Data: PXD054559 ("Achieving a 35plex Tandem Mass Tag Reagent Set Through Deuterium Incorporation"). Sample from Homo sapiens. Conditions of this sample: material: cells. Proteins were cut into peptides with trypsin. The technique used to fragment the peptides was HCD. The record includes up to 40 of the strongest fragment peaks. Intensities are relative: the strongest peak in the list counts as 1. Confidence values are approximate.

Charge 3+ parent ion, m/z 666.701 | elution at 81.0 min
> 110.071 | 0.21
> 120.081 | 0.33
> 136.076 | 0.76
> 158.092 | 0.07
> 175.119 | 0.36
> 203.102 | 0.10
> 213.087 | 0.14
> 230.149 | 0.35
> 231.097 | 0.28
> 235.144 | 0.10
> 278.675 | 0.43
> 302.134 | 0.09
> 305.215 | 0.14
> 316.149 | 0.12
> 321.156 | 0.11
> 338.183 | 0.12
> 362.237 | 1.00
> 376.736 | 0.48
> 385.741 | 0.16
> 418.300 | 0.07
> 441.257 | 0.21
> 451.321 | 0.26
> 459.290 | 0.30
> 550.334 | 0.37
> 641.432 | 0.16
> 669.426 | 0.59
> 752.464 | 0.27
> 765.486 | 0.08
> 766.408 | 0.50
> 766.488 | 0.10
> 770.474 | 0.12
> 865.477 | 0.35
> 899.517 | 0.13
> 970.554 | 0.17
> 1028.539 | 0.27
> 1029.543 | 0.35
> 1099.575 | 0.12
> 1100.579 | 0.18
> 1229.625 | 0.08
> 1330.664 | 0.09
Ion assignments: 136.076 [imm Y], 158.092 [y1-NH3], 175.119 [y1], 203.102 [int. TE-CO], 213.087 [int. TE-H2O], 231.097 [int. TE], 302.134 [int. TEA], 305.215 [tag ion], 316.149 [int. VTD], 321.156 [y2-NH3], 338.183 [y2], 362.237 [b1], 459.290 [b2], 550.334 [y4], 641.432 [a4], 669.426 [b4], 752.464 [b5-H2O], 766.408 [y6], 770.474 [b5], 865.477 [y7], 899.517 [b6], 970.554 [b7], 1028.539 [y8], 1099.575 [y9]
ID: [TMTpro]-GPPITEAYVTDVLYR
P(correct): 99%
Competing matches: none close
Share of listed intensity explained: 66%; Bond coverage: 11 of 14; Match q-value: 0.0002; Source protein: Serine/threonine-protein kinase SMG1 (SMG1, Q96Q15); Protein positions: 421-435; Neutral mass: 1997.081 Da; Order taken from the database: P3-I4, T10-D11, V12-L13